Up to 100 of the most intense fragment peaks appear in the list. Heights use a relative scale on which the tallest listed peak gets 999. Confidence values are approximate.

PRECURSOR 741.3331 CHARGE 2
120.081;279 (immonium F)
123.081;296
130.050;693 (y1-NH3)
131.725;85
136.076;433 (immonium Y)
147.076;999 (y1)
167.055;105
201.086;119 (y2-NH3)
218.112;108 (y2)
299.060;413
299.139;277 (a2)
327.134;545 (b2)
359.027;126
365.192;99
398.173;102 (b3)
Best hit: YYAFGSVFVDDAQ (0.90)
Modifications: none; Calculated mass: 1480.6511 Da; Error: +0.4 ppm; Intensity explained: 76%; Bonds covered: 4 of 12; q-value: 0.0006; Source protein: Uncharacterized protein (CHLRE_01g054850v5, A0A2K3E8A6); Taxon: Chlamydomonas reinhardtii; Precursor neutral mass: 1480.652 Da; Stretches of unproven order: F4-D11

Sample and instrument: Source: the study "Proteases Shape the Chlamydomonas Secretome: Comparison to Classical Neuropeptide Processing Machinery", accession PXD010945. Biological source: Chlamydomonas reinhardtii. Sample conditions: material: soluble secretome of mating gametes; extract: SDS-PAGE gel slice, tryptic digest. Digest: trypsin. Which instrument? Orbitrap Fusion.